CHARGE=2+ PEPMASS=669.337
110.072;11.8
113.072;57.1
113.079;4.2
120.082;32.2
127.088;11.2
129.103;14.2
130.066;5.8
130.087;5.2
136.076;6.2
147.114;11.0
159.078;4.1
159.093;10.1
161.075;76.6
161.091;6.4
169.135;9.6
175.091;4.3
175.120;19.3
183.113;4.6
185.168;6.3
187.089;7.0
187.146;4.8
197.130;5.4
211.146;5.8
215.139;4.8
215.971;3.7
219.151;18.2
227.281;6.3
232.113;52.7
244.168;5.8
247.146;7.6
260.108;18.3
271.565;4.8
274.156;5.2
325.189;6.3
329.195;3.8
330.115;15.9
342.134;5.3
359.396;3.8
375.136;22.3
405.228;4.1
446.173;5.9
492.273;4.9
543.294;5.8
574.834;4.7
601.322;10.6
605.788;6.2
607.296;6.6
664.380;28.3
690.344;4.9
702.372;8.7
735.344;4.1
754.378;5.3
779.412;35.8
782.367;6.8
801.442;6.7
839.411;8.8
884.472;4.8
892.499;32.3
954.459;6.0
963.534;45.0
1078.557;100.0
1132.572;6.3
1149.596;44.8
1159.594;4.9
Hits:
1. (cam)-MADALDNYVIR - low, 60%
2. M(cam)ADALDNYVIR - very low, 30%
These differ only in where the modification sits.
Measured neutral mass: 1336.659 Da
Peak annotations (top candidate): 1078.557 [y9+] | 161.075 [a1+] | 232.113 [a2+] | 963.534 [y8+] | 1149.596 [y10+] | 779.412 [y6+] | 892.499 [y7+] | 664.380 [y5+] | 375.136 [b3+] | 175.120 [y1+] | 260.108 [b2+] | 1132.572 [y10-NH3+] | 136.076 [Y immonium] | 446.173 [b4+]

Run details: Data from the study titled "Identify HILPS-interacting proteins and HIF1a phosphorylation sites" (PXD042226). Sample source (organism): Homo sapiens. Recorded for this sample: material: RNA pull-down eluate; treatment: bait: biotinylated antisense HILPS RNA (control). The proteins were cleaved with trypsin. Mass spectrometer Q Exactive, fragmentation HCD.